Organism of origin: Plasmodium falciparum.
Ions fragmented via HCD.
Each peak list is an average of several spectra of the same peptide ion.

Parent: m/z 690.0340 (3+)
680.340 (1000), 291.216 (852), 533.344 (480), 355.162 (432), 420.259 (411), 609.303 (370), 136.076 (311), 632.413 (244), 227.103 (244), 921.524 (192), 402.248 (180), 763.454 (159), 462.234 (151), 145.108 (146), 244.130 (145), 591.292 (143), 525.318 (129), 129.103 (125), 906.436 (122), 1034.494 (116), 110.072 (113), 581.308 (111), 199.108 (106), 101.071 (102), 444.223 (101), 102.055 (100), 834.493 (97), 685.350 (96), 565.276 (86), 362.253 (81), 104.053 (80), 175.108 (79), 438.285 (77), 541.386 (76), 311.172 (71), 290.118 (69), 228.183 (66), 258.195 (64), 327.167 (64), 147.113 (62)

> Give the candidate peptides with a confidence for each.
[iTRAQ4plex]-DTTFAPEQISAMVLEK[iTRAQ4plex]
Match probability: 0.99
Next best: none in contention

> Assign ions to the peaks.
- 101.07: imm Q
- 102.06: imm E
- 104.05: imm M
- 145.11: tag ion
- 199.11: PE-28 internal
- 227.10: PE internal
- 290.12: SAM internal
- 291.22: y1
- 355.16: PEQ internal
- 402.25: y2-18
- 420.26: y2
- 444.22: b3-18
- 462.23: b3
- 533.34: y3
- 581.31: a4
- 591.29: b4-18
- 609.30: b4
- 632.41: y4
- 680.34: b5
- 763.45: y5
- 834.49: y6
- 906.44: b7
- 921.52: y7
- 1034.49: b8

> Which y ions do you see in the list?
y1, y2, y3, y4, y5, y6 and y7.

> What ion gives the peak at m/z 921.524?
The ion observed at m/z 921.524 is y7. It represents the last 7 residues (SAMVLEK), charge 1+.

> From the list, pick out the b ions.
b3, b4, b5, b7 and b8.